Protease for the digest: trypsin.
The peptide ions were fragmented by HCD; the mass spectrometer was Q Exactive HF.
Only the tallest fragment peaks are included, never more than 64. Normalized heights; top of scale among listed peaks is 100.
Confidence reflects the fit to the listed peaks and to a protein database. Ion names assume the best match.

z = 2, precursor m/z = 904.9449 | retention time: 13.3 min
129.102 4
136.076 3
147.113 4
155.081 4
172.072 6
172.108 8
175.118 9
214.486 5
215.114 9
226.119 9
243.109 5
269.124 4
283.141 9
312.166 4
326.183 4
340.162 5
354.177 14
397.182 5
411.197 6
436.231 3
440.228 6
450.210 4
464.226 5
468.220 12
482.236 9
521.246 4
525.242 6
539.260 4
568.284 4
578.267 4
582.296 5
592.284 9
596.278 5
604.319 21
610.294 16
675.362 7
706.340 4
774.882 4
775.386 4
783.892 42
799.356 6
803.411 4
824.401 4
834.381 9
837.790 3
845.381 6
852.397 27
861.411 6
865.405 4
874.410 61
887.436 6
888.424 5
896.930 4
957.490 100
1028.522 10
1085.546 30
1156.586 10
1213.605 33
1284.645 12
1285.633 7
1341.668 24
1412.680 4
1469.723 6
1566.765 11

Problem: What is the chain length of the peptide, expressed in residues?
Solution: It has 24 residues.

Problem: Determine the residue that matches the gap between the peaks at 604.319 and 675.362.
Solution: The interval measures 71.043 and matches alanine (A), residue mass 71.037.

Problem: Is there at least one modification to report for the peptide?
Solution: Modifications to report: none.

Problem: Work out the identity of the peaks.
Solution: 175.118 = y1 +R, 436.231 = y4 +GGF, 604.319 = y6 +PA, 675.362 = y7 +A, 803.411 = y9 +GA, 957.490 = y11 +PG, 1028.522 = y12 +A, 1085.546 = y13 +G, 1156.586 = y14 +A, 1213.605 = y15 +G, 1284.645 = y16 +A, 1341.668 = y17 +G, 1469.723 = y19 +GA, 1566.765 = y20 +P, 783.892 = y20²⁺, 172.072 = b3 +GGG, 243.109 = b4 +A, 340.162 = b5 +P, 397.182 = b6 +G, 468.220 = b7 +A, 525.242 = b8 +G, 596.278 = b9 +A, 852.397 = b13, 775.386 = y20-NH3²⁺, 450.210 = b7-H2O, 578.267 = b9-H2O, 834.381 = b13-H2O, 215.114 = a4, 312.166 = a5, 440.228 = a7, 568.284 = a9, 824.401 = a13, 155.081 = internal-PG, 226.119 = internal-GAP, 283.141 = internal-GGAP, 354.177 = internal-PGAGA, 411.197 = internal-PGAGAG

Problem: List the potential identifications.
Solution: GGGAPGAGAGAGAPGGAAPAGGFR
ID confidence: secure
Next best: none in contention

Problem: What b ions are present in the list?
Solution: b3, b4, b5, b6, b7, b8, b9 and b13.

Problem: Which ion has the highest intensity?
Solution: The ion at m/z 957.490 is y11, corresponding to the last 11 residues (PGGAAPAGGFR), charge 1+.